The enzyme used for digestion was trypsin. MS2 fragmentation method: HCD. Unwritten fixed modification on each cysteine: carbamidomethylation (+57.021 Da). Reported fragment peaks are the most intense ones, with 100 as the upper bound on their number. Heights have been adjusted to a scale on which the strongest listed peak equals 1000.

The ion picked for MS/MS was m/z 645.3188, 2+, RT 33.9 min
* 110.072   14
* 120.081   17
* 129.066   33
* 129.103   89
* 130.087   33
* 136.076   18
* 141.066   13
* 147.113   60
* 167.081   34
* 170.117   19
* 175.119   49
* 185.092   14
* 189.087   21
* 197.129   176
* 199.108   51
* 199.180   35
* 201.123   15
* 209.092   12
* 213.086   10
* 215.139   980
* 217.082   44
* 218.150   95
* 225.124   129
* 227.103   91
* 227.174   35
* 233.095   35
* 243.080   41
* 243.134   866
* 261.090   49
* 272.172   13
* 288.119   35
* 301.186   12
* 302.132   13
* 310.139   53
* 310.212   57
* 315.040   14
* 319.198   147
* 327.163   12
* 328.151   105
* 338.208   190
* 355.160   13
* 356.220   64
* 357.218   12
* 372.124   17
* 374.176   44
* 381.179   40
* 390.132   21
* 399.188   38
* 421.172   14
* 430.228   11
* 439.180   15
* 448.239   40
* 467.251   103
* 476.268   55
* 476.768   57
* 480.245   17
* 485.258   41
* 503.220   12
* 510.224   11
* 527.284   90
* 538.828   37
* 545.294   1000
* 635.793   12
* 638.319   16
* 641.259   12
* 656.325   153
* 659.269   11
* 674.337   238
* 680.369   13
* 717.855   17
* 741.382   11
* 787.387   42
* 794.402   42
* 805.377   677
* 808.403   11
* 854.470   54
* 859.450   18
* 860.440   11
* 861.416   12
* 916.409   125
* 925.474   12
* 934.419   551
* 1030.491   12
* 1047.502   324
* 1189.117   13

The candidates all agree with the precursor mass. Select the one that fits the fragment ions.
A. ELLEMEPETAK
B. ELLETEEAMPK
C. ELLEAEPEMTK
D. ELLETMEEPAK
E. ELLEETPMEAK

Answer: A
Per candidate, the matched b and y ions number 12 for A, 7 for B, 7 for C, 8 for D and 8 for E.

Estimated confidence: near certain
Fragment ions:
147.11	y1
218.15	y2
319.20	y3
448.24	y4
545.29	y5
674.34	y6
805.38	y7
934.42	y8
1047.50	y9
243.13	b2
356.22	b3
485.26	b4
129.10	y1-H2O
130.09	y1-NH3
201.12	y2-NH3
301.19	y3-H2O
430.23	y4-H2O
527.28	y5-H2O
656.33	y6-H2O
916.41	y8-H2O
225.12	b2-H2O
338.21	b3-H2O
467.25	b4-H2O
215.14	a2
199.11	int EP-CO
199.18	int LL-CO
209.09	int EP-H2O
227.10	int EP
227.17	int LL
233.10	int EM-CO
243.08	int EM-H2O
261.09	int EM
310.14	int PET-H2O
328.15	int PET
372.12	int EME-H2O
374.18	int LEM
390.13	int EME
399.19	int PETA
503.22	int LEME